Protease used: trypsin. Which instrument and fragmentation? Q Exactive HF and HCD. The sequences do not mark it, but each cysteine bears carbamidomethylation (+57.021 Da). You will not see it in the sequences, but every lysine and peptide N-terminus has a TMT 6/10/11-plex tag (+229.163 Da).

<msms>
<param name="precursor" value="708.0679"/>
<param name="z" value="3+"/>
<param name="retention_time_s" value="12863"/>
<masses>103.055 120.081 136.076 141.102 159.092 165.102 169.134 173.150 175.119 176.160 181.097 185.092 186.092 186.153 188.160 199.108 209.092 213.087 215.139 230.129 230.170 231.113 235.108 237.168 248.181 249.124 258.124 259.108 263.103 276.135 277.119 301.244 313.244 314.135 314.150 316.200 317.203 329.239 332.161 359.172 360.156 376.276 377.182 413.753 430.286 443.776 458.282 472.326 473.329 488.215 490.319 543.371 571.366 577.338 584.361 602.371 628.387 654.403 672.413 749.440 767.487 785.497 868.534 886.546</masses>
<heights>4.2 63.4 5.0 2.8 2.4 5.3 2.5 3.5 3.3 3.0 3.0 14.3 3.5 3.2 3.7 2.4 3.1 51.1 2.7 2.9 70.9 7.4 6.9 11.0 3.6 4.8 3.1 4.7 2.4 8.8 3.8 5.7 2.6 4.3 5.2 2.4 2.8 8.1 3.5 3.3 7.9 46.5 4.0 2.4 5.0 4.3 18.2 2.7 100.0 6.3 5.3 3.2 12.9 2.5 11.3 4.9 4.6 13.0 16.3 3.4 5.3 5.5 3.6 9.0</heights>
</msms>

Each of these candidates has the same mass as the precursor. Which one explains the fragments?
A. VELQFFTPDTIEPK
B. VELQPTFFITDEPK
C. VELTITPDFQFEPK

C = VELTITPDFQFEPK. Tally of matched b and y ions: 7 for A, 7 for B and 11 for C.

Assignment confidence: 0.99
Peak identities: y2 = 473.329 | cleaved tag = 230.170 | F immonium = 120.081 | int. PD = 213.087 | y1 = 376.276 | b2 = 458.282 | b4 = 672.413 | int. PD-28 = 185.092 | b4-18 = 654.403 | b3 = 571.366 | y3-18 = 584.361 | y2(2+) = 237.168 | b6 = 886.546 | int. FQ = 276.135 | b1 = 329.239 | int. PDF = 360.156 | int. DF-28 = 235.108 | int. PDFQ = 488.215 | a1 = 301.244 | b5 = 785.497 | b5-18 = 767.487 | a2 = 430.286 | y3 = 602.371 | int. FE-28 = 249.124 | int. FE-18 = 259.108 | int. TPD = 314.135 | int. FE = 277.119 | b6-18 = 868.534 | y4 = 749.440 | a3 = 543.371 | int. TP-18 = 181.097 | int. LT = 215.139 | int. DF = 263.103 | int. TP = 199.108